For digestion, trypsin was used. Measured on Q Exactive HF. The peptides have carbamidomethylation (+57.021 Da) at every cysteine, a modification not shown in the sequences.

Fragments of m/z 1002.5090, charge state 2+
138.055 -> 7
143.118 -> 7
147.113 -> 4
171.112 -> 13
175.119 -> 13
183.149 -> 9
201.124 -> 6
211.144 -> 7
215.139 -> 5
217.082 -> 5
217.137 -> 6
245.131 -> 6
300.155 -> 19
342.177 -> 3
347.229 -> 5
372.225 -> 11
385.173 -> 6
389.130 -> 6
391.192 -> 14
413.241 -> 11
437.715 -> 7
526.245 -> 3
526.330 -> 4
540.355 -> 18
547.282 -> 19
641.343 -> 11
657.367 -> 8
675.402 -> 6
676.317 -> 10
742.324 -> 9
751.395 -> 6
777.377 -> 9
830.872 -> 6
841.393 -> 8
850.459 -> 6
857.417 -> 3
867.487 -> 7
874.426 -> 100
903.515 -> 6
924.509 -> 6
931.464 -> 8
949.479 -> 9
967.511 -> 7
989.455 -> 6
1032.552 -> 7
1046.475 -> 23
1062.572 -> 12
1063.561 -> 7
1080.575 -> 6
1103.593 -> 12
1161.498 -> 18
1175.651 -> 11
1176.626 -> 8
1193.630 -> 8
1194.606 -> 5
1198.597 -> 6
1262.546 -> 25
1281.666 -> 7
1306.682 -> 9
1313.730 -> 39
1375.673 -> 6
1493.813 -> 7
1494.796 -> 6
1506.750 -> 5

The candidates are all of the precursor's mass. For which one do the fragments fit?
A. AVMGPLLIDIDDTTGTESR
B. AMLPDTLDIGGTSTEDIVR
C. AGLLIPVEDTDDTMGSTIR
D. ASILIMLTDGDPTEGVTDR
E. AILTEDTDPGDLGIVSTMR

Answer: D
Matched b and y ion counts: 3 for A, 2 for B, 1 for C, 10 for D and 1 for E.

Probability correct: 0.90
Peak assignments: y1 = 175.119 | internal PTEG = 385.173 | internal TDGD = 389.130 | y3 = 391.192 | y5 = 547.282 | y6 = 676.317 | y7 = 777.377 | y8 = 874.426 | y9 = 989.455 | y10 = 1046.475 | y11 = 1161.498 | y12 = 1262.546